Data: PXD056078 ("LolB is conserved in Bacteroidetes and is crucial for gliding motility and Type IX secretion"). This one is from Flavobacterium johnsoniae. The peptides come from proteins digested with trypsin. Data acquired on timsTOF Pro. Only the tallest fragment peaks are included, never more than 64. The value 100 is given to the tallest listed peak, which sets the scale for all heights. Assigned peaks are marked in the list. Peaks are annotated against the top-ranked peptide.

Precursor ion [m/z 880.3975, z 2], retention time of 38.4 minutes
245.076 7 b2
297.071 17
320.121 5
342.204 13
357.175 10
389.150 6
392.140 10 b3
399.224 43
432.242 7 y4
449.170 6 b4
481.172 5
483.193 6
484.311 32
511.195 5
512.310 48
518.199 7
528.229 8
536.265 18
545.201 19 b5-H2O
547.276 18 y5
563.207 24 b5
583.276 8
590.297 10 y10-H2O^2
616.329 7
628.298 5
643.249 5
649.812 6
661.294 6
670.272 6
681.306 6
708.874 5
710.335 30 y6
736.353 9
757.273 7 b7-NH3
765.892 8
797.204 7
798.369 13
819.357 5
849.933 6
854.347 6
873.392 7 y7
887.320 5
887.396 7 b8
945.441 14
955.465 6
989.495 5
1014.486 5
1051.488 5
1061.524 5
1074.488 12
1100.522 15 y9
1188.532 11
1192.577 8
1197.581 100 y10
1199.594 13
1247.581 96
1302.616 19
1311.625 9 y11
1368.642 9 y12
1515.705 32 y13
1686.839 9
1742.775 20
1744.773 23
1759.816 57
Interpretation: DEFGNPNIYYDGLDK
Confidence: confident, 99%
Alternative assignments: none found
Explained intensity: 33%
Cleavages seen: 9 of 14
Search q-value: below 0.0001
Neutral mass: 1758.780 Da
Order taken from the database: D1-E2, N7-I8, G12-K15
Likely also present: LDIGIPEDGIAEQSSSK, charge 2, m/z 879.94; its peaks: 342.204 [b3], 399.224 [b4], 512.310 [b5], 536.265 [y5]